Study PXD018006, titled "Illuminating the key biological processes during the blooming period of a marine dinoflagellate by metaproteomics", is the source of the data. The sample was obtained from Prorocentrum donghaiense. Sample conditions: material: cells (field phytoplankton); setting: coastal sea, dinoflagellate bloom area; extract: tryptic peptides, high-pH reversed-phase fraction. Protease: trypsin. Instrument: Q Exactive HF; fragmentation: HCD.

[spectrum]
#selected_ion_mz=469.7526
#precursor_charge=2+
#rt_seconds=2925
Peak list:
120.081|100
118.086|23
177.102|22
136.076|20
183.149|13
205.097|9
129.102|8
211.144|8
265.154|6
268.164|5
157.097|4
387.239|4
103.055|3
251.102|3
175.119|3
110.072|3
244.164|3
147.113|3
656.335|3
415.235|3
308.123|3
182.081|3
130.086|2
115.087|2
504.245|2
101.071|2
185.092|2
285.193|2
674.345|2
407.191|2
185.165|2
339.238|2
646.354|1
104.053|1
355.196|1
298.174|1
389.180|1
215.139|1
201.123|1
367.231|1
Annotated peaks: imm. F = 120.081, y1 = 118.086, int. GF-CO = 177.102, imm. Y = 136.076, int. PI-CO = 183.149, int. GF = 205.097, a2 = 129.102, int. PI = 211.144, y2 = 265.154, int. PIG = 268.164, b2 = 157.097, int. YS = 251.102, b7-H2O = 656.335, int. PIGF = 415.235, int. GYS = 308.123, b5 = 504.245, int. SP = 185.092, b7 = 674.345, b4 = 407.191, a7 = 646.354, int. SPIG = 355.196, int. SPI = 298.174, b4-H2O = 389.180
Shortlist:
* VGYSPIGFV (98%)
Molecular formula: C46H67N9O12
Calculated mass: 937.4909 Da
Mass error: -0.3 ppm
Matched intensity: 87%
Bonds covered: 5 of 8
Neutral mass: 937.491 Da
Specificity: one end was not made by the enzyme
Order not shown by the fragments: V1-G2, Y3-S4, I6-G7